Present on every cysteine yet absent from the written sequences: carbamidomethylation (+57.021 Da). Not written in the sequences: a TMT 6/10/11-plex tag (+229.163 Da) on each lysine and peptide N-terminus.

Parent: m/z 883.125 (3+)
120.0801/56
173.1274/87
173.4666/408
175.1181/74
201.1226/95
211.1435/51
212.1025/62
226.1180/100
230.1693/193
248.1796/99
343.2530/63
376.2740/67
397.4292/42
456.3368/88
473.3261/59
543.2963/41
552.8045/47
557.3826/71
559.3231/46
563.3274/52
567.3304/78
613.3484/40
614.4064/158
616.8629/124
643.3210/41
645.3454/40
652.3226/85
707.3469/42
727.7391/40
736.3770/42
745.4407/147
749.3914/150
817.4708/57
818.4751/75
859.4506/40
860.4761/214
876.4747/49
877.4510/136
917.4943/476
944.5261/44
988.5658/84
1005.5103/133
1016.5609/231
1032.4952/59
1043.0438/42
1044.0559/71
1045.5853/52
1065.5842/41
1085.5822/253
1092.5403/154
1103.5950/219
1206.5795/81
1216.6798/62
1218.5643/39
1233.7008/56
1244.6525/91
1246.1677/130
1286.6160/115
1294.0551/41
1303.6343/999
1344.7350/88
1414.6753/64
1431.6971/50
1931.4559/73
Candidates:
1. IITGMDGVSLQPNSGAQGEFAGLR 99%
Molecular formula: C111[13C]4H188N31[15N]O37S
Calculated monoisotopic mass: 2646.3638 Da
Share of listed intensity explained: 69%
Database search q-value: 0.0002
Observed mass: 2646.353 Da
Residues whose order the peaks leave open: G15-A16, G18-E19, F20-L23
Assignments:
120.08: Imm-F
173.13: int. SL-CO
175.12: y1
201.12: int. SL
212.10: int. PN
226.12: int. QP
230.17: whole tag
343.25: b1
456.34: b2
557.38: b3
563.33: y5
614.41: b4
643.32: y13-H2O++
652.32: y13++
707.35: y14-H2O++
745.44: b5
749.39: y7
860.48: b6
877.45: y8
917.49: b7
988.57: a8
1005.51: y10
1016.56: b8
1085.58: b9-H2O
1092.54: y11
1103.60: b9
1206.58: y12
1216.68: b10
1286.62: y13-NH3
1303.63: y13
1344.74: b11
1414.68: y14-NH3
1431.70: y14

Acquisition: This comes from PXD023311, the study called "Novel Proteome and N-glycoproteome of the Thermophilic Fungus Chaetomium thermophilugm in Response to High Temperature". The sample was sourced from Thermochaetoides thermophila. Sample conditions: strain: CGMCC 3.17990; material: mycelium; medium: CCM medium; time: 3 days growth; temperature: 30, 50 and 55 °C mixed in one TMT set; fraction: 10. Protease: trypsin. MS2 spectra: HCD, acquired on Q Exactive Plus.